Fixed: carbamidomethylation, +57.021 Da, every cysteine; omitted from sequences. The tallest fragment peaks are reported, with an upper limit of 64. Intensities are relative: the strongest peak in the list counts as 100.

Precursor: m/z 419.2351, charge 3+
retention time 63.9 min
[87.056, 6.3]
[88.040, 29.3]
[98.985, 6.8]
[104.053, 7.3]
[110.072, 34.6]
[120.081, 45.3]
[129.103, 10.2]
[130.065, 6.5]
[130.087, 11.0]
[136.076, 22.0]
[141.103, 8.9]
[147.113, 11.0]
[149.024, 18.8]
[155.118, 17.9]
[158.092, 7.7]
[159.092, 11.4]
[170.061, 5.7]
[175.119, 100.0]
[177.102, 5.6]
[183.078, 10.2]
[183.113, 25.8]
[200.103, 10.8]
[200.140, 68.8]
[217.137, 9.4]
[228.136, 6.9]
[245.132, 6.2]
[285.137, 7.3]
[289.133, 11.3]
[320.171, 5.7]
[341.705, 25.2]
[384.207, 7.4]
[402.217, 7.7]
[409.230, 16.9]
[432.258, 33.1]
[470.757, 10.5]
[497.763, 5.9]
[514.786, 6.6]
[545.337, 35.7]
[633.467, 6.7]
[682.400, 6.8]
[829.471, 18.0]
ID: NLAQFHLGSLR (very strong)
Modified residues: none
Precursor mass error: +0.1 ppm
Explained intensity: 60%
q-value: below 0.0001
Source protein: Putative transcriptional regulator, MerR family (Pden_4523, A1BAP3)
Order not fixed by the main ion series: N1-L2, A3-Q4, G8-L10
Annotation:
mz,ion
175.119,y1 +R
432.258,y4 +GSL
545.337,y5 +L
682.400,y6 +H
341.705,y6++
829.471,y7 +F
514.786,y9++ +AQ
228.136,b2 +NL
158.092,y1-NH3
470.757,y8-NH3++
87.056,a1
200.140,a2
200.103,internal AQ
285.137,internal FH
110.072,imm. H
120.081,imm. F

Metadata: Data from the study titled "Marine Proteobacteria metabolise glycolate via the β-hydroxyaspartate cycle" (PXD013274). This one is from Paracoccus denitrificans PD1222. The protein sample was treated with trypsin for digestion. The mass spectrometer used for acquisition was Q Exactive.